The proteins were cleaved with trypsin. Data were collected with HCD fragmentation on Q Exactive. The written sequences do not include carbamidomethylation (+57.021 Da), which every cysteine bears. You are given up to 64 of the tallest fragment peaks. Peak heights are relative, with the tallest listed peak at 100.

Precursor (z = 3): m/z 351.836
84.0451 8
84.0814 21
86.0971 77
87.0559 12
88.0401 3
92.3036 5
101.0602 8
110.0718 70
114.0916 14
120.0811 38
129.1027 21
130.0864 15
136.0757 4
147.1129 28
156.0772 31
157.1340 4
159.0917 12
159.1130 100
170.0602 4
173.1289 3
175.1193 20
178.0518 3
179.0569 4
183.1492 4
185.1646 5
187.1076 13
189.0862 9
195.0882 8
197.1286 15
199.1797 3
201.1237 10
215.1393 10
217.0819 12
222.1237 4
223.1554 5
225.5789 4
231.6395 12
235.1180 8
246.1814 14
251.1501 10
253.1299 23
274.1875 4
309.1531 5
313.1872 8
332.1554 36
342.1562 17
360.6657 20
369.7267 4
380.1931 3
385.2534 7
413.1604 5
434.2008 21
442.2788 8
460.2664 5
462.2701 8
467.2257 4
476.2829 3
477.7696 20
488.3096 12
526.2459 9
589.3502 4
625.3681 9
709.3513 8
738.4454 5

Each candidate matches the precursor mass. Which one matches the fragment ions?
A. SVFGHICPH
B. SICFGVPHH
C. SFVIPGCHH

A, namely SVFGHICPH.

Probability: 0.99
Assigned peaks: immonium L/I = 86.0971, immonium H = 110.0718, immonium F = 120.0811, y1 = 156.0772, a2 = 159.1130, b2 = 187.1076, GH internal = 195.0882, HI-CO internal = 223.1554, y2-H2O = 235.1180, HI internal = 251.1501, y2 = 253.1299, y5²⁺ = 332.1554, FGH internal = 342.1562, y6²⁺ = 360.6657, y3 = 413.1604, y7²⁺ = 434.2008, y4 = 526.2459